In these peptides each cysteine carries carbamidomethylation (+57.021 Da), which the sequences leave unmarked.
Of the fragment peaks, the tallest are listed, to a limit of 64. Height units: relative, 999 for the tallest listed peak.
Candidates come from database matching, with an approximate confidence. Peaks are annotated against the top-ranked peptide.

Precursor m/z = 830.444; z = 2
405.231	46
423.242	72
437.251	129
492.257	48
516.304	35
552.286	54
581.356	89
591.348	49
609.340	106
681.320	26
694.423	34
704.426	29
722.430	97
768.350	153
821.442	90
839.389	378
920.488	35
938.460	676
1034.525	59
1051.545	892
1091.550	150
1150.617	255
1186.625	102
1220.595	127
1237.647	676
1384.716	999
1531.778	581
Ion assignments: 437.25: y3 +VYR | 552.29: y4 +D | 681.32: y5 +E | 768.35: y6 +S | 839.39: y7 +A | 938.46: y8 +V | 1051.55: y9 +I | 1150.62: y10 +V | 1237.65: y11 +S | 1384.72: y12 +F | 1531.78: y13 +F | 423.24: b3 +KFF | 609.34: b5 +SV | 722.43: b6 +I | 1034.53: y9-17 | 405.23: b3-18 | 492.26: b4-18 | 704.43: b6-18 | 821.44: p-18^2
Match: KFFSVIVASEDVYR
Match confidence: secure
Other contenders: none found
Modified residues: none
Molecular formula: C78H118N18O22
Matched intensity: 90%
Bonds covered: 11 of 13
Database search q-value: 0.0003
Residues whose order the peaks leave open: V12-R14

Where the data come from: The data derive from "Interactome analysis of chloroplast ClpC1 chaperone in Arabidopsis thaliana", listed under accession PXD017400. This one is from Arabidopsis thaliana. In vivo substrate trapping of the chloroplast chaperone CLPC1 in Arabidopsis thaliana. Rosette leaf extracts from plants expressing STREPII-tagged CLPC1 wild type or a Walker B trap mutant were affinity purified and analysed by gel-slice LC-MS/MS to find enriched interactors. Experimental condition: material: rosette leaf, StrepTactin affinity eluate. enzyme=trypsin. Tandem mass spectra were obtained on Q Exactive.